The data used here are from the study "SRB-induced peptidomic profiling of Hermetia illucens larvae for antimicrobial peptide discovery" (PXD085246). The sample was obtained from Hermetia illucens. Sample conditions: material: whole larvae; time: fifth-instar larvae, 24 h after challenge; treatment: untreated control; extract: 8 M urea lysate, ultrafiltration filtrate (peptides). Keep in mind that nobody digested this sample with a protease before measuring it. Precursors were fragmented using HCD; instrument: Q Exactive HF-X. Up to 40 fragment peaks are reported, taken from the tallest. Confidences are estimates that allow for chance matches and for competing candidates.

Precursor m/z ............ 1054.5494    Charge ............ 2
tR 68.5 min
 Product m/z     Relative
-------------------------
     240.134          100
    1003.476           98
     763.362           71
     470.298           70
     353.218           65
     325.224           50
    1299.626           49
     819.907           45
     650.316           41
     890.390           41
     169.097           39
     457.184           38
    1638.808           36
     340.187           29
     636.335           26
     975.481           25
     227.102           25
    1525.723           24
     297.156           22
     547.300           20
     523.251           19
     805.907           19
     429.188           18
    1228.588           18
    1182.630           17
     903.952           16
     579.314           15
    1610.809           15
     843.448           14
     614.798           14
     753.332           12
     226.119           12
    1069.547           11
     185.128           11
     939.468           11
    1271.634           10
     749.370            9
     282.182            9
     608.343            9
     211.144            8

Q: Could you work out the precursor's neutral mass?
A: 2107.084 Da, where the mass equals 2 times (m/z − 1.00728).

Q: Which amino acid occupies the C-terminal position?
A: V, valine.

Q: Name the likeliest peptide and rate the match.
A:
1. DGFHPAGAHLPQAPEIPAAIV | firm

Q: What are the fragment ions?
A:
y5: 470.298
b4: 457.184
b8: 753.332
b9 +H: 890.390
b10 +L: 1003.476
b12 +PQ: 1228.588
b12++: 614.798
b13 +A: 1299.626
b13++: 650.316
b15 +PE: 1525.723
b15++: 763.362
b16 +I: 1638.808
b16++: 819.907
b18++ +PA: 903.952
b19++ +A: 939.468
a4: 429.188
a10: 975.481
a13: 1271.634
a16: 1610.809
int PA: 169.097
int AI: 185.128
int LP: 211.144
int PQ: 226.119
int PE: 227.102
int PAA: 240.134
int IPA: 282.182
int PQA: 297.156
int PEI: 340.187
int IPAA: 353.218
int PQAPE: 523.251
int PAGAHL: 547.300
int PEIPAA: 579.314
int PQAPEI: 636.335

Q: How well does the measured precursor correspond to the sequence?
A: That is an error of -0.4 ppm, since the calculated m/z is 1054.5498.